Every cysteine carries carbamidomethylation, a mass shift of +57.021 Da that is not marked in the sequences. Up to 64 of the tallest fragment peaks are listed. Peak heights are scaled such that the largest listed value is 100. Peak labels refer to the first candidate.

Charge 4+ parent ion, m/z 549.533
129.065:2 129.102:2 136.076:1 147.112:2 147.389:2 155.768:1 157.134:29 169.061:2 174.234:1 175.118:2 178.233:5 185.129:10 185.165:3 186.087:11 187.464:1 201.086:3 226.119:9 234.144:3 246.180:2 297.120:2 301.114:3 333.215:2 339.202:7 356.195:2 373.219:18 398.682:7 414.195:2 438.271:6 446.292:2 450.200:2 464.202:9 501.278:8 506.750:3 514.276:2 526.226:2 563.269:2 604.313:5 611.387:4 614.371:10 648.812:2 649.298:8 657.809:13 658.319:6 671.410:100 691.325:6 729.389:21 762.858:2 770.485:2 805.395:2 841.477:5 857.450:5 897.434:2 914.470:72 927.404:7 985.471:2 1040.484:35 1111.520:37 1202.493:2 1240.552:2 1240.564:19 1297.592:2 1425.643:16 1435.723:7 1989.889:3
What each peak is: y1+ +K at 147.112 | y2+ +S at 234.144 | y3+ +V at 333.215 | y4+ +I at 446.292 | y6+ +PQ at 671.410 | y7+ +V at 770.485 | b8++ at 398.682 | b9+ +M at 927.404 | b9++ at 464.202 | b10+ +L at 1040.484 | b11+ +A at 1111.520 | b12+ +E at 1240.564 | b12+++ at 414.195 | b13+ +G at 1297.592 | b13++ at 649.298 | b14+ +Q at 1425.643 | b15++ +V at 762.858 | y1-H2O+ at 129.102 | int GA at 129.065 | int LA-CO at 157.134 | int LA at 185.129 | int GQ at 186.087 | int EA at 201.086 | int PQ at 226.119 | int PQI at 339.202 | int VPQI at 438.271
Potential peptides:
1. KSDGAHEAMLAEGQVPQIVSK - 99%
Molecular formula: C93H155N27O32S; Share of listed intensity explained: 59%; Protein: Facilitated trehalose transporter Tret1-like (LOC113498440, A0A7E5W0V0); Location: 6-26

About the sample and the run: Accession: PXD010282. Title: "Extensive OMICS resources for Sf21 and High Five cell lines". The study's record names Spodoptera frugiperda and Trichoplusia ni. Conditions of this sample: strain: High Five; material: cells; extract: tryptic peptides, high pH reversed-phase prefractionated; method: MaxQuant Andromeda peak list, HCD FTMS. Proteins were cut into peptides with trypsin. Charge deconvolution was applied to those fragments whose charge was readable.